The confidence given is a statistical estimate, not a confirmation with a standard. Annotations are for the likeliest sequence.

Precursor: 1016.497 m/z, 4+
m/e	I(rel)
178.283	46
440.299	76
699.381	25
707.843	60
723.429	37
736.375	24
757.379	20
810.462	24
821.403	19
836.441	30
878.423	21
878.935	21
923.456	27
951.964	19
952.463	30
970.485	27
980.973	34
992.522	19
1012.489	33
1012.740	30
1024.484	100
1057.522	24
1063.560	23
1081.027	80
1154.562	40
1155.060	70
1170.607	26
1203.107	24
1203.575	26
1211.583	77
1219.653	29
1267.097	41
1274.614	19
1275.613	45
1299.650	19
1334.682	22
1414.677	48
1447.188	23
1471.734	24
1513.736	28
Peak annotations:
m/z 699.381: y5
m/z 836.441: y6 +H
m/z 992.522: y8 +GV
m/z 1063.560: y9 +A
m/z 1219.653: y11 +GV
m/z 1334.682: y12 +D
m/z 1471.734: y13 +H
m/z 736.375: y13²⁺
m/z 923.456: y16²⁺ +C(cam)TI
m/z 980.973: y17²⁺ +D
m/z 1024.484: y18²⁺ +S
m/z 1081.027: y19²⁺ +L
m/z 1154.562: y20²⁺ +F
m/z 1211.583: y21²⁺ +N
m/z 1275.613: y22²⁺ +Q
m/z 1447.188: y25²⁺ +EDV
m/z 440.299: b4
m/z 723.429: b6 +PW
m/z 810.462: b7 +S
m/z 970.485: b8 +C(cam)
m/z 1057.522: b9 +S
m/z 1170.607: b10 +I
m/z 1299.650: b11 +E
m/z 1414.677: b12 +D
m/z 707.843: b12²⁺
m/z 1513.736: b13 +V
m/z 757.379: b13²⁺
m/z 821.403: b14²⁺ +Q
m/z 878.423: b15²⁺ +N
m/z 951.964: b16²⁺ +F
m/z 1267.097: y22-NH3²⁺
m/z 952.463: b16²⁺+i
m/z 1155.060: y20²⁺+i
Possible identities:
- LRGLPWSC(cam)SIEDVQNFLSDC(cam)TIHDGVAGVHFIYTR 99%
Elemental formula: C180H272N50O54S2
Monoisotopic mass: 4061.9516 Da
Share of listed intensity explained: 86%
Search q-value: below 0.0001
Protein match: Heterogeneous nuclear ribonucleoprotein F (Hnrnpf, Q9Z2X1)
Precursor neutral mass: 4061.959 Da
Residues the ladder does not order: L1-L4, P5-W6, C20-I22, G25-V26, G28-V29, F31-R35

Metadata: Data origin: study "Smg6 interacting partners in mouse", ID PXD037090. This sample is of Mus musculus origin. Protease: trypsin. Note that the data were acquired on LTQ Orbitrap Elite with HCD fragmentation.